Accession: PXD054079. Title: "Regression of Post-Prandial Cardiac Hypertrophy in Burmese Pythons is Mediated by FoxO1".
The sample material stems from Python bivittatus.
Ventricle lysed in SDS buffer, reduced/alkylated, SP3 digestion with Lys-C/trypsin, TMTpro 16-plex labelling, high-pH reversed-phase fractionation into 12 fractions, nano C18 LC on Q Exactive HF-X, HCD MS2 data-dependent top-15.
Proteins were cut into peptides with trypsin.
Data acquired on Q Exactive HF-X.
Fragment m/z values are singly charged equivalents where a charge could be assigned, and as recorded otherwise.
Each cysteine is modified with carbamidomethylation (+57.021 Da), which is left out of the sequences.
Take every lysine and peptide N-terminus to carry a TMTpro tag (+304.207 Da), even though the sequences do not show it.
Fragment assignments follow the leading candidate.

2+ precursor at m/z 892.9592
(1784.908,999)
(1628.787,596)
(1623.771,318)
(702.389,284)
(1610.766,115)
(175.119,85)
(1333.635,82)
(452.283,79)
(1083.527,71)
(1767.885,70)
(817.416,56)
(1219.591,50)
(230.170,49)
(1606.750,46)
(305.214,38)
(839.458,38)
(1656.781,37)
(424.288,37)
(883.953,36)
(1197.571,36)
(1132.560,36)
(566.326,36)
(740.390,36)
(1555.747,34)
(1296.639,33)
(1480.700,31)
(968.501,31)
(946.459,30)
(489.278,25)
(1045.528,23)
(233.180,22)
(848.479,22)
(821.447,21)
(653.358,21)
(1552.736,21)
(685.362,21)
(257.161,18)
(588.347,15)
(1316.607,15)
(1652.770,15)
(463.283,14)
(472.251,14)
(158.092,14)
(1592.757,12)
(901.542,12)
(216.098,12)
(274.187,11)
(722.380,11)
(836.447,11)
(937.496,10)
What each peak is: y1-NH3 158.092 | y1 175.119 | y2-NH3 257.161 | y2 274.187 | tag ion 305.214 | a1 424.288 | b1 452.283 | y4-NH3 472.251 | y4 489.278 | b2 566.326 | y5 588.347 | b3 653.358 | y6-NH3 685.362 | y6 702.389 | b4-H2O 722.380 | b4 740.390 | y7 817.416 | b5-H2O 821.447 | b5 839.458 | precursor-H2O 2+ 883.953 | y8 946.459 | b6 968.501 | y9 1045.528 | b7 1083.527 | y10 1132.560 | b8 1197.571 | y11 1219.591 | b9 1296.639 | y12-NH3 1316.607 | y12 1333.635 | precursor 1784.908
Candidate: FNSSVEDNVSQVR
How sure: near certain
Modified residues: only the fixed ones
Formula: C69[13C]7H122N20[15N]2O27
Calculated mass: 1783.9025 Da
Error: +0.7 ppm
Intensity explained: 61%
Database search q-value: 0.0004
Protein match: Catalase (CAT, A0A9F2WGG4)
Taxon: Python bivittatus
Order not shown by the fragments: S10-Q11